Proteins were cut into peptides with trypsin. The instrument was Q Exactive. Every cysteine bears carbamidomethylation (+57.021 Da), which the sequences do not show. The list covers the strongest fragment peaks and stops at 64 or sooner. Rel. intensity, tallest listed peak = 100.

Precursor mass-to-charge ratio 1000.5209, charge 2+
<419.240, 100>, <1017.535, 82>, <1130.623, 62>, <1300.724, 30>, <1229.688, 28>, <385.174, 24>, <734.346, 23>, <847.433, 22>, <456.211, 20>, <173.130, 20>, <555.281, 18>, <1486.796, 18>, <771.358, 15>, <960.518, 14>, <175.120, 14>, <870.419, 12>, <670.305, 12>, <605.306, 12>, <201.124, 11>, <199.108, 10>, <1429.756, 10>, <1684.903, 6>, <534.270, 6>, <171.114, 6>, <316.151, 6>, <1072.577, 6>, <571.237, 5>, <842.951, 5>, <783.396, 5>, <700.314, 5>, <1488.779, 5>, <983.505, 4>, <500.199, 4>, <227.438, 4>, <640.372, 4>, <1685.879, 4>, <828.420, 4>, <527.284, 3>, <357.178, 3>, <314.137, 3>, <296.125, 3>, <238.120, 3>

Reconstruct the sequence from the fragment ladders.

The precursor ion (m/z 1000.5209, charge 2+) has a neutral mass of 1999.027 Da.

The y series goes from the C-terminus, and its starting value is water plus a proton (19.018):
y1 175.120: +156.102 = R
y3 419.240: +244.120 = tentatively F + P, or L/I + M, order unknown
y4 534.270: +115.030 = D
y5 605.306: +71.036 = A
y6 734.346: +129.040 = E
y7 847.433: +113.087 = L/I
y8 960.518: +113.085 = L/I
y9 1017.535: +57.017 = G
y10 1130.623: +113.088 = L/I
y11 1229.688: +99.065 = V
y12 1300.724: +71.036 = A
y13 1429.756: +129.032 = E
y14 1486.796: +57.040 = G
y16 1684.903: +198.107 = tentatively P + T, order unknown
End of the y ladder to MH+: 315.13 = tentatively E + W, order unknown

b ions: N-terminus first, starting mass one proton (1.007):
b2 201.124: +200.117 = tentatively L/I + S, or T + V, order unknown
b3 316.151: +115.027 = D
b? 700.314: +384.163 = a gap of unknown composition
b? 771.358: +71.044 = A
b? 870.419: +99.061 = V
b? 983.505: +113.086 = L/I

Together the steps give [gap 200.117]D[gap 198.107]GEAVLGLLEAD[gap 244.120]R, with each open stretch written as its mass. I and L are not distinguished.

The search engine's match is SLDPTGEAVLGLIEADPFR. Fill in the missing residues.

SL weighs 200.116, for the gap of 200.117.
PT weighs 198.100, for the gap of 198.107.
PF weighs 244.121, for the gap of 244.120.
Peptide mass: 1999.026 Da (calculated).

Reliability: near certain
Peaks accounted for: 419.240 -> y3 | 1017.535 -> y9 | 1130.623 -> y10 | 1300.724 -> y12 | 1229.688 -> y11 | 385.174 -> int. PTGE | 734.346 -> y6 | 847.433 -> y7 | 456.211 -> int. PTGEA | 173.130 -> a2 | 555.281 -> int. PTGEAV | 1486.796 -> y14 | 771.358 -> b8 | 960.518 -> y8 | 175.120 -> y1 | 870.419 -> b9 | 605.306 -> y5 | 201.124 -> b2 | 199.108 -> int. PT | 1429.756 -> y13 | 1684.903 -> y16 | 534.270 -> y4 | 171.114 -> int. AV | 316.151 -> b3 | 842.951 -> y16++ | 700.314 -> b7 | 983.505 -> b10 | 357.178 -> int. GEAV | 314.137 -> int. DPT | 296.125 -> int. DPT-H2O